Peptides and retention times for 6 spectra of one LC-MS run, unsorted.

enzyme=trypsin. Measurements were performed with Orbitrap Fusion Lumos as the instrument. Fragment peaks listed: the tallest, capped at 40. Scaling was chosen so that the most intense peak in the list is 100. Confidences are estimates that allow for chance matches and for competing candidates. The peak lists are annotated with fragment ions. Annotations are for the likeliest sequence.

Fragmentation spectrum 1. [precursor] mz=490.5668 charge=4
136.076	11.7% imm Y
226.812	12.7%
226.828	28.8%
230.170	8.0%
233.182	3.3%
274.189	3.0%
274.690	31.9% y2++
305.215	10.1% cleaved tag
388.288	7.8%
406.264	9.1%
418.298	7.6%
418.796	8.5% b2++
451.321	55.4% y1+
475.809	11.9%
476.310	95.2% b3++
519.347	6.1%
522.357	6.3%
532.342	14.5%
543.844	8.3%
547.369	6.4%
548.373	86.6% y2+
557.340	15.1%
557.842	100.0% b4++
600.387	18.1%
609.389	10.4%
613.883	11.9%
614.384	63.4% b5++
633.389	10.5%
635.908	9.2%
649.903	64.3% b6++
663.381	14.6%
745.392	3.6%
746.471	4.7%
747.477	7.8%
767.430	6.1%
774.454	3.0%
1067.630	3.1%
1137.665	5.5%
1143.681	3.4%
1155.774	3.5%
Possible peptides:
1. [TMTpro]-VK[TMTpro]DYIAIPK[TMTpro], confident
Retention time: 70.7 min

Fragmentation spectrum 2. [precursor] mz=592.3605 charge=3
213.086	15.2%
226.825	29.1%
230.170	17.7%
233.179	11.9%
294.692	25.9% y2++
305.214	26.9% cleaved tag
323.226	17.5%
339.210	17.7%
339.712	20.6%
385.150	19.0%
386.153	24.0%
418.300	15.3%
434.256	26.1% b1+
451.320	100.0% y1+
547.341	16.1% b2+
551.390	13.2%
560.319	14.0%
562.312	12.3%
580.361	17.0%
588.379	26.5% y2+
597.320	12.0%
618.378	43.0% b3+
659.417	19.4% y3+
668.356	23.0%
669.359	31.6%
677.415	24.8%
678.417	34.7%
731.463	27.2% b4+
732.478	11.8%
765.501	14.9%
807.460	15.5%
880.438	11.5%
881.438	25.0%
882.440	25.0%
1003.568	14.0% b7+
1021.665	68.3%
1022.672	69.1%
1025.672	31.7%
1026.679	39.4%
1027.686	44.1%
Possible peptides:
1. [TMTpro]-ELALQSGLAHK[TMTpro], confident
Retention time: 60.3 min

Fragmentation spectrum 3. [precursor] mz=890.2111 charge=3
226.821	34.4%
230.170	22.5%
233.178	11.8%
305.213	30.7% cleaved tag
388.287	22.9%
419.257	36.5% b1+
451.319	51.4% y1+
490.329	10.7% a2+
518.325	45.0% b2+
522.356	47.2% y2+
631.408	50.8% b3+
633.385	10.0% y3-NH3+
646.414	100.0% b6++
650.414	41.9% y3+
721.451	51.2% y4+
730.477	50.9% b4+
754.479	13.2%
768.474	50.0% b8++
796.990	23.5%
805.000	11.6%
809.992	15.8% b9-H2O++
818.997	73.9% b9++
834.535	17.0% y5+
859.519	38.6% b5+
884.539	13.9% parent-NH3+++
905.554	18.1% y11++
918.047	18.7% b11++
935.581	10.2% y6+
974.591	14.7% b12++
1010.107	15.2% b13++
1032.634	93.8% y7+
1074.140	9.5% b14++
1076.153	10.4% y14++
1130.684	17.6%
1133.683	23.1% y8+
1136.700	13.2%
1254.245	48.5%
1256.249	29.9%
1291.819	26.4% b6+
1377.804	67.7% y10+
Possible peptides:
1. [TMTpro]-NVLVEK[TMTpro]PFTPTLAQAK[TMTpro], confident
Retention time: 75.8 min

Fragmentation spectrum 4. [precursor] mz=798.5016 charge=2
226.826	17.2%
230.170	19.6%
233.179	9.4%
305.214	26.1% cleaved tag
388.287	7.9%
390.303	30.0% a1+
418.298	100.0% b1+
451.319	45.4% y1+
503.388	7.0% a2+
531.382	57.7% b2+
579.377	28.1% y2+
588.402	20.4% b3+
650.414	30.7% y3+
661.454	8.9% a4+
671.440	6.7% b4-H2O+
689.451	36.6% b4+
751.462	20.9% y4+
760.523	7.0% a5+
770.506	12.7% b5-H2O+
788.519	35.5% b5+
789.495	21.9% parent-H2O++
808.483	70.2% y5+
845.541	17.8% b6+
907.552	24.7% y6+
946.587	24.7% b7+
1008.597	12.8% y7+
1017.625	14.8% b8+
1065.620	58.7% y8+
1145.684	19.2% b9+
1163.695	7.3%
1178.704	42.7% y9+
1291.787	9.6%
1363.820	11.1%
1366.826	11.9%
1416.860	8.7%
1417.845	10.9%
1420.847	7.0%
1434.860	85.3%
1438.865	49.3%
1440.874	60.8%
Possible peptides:
1. [TMTpro]-LIGTVGTAQK[TMTpro], confident
Retention time: 62.8 min

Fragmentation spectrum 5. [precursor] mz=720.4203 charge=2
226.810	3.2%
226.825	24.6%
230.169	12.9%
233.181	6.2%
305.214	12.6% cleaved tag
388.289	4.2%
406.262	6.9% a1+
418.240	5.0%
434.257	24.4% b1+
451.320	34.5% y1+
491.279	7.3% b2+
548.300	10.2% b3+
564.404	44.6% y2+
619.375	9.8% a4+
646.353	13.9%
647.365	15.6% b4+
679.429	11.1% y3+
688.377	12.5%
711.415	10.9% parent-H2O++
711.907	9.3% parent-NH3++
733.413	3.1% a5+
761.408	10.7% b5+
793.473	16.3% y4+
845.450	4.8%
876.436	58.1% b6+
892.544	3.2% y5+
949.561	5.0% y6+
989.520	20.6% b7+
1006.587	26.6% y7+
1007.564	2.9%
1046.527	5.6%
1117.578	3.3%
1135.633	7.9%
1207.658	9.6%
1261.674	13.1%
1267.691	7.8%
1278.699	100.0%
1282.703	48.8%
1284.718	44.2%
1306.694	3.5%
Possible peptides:
1. [TMTpro]-EGGVNDLK[TMTpro], confident
Retention time: 49.3 min

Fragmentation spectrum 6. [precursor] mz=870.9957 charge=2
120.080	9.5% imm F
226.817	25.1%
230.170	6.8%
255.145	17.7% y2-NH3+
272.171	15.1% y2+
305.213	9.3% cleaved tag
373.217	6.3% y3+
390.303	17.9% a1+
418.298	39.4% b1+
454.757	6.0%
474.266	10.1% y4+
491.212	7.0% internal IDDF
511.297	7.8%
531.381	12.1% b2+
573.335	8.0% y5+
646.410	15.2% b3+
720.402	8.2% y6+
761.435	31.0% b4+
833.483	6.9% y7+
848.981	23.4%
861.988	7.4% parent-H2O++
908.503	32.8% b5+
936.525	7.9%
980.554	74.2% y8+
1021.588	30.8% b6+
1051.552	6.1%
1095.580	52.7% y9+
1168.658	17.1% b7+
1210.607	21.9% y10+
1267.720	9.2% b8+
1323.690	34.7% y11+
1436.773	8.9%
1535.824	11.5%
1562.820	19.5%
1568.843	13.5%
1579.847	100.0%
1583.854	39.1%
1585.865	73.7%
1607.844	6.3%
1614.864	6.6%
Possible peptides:
1. [TMTpro]-LIDDFLFVTTPR, confident
Retention time: 93.4 min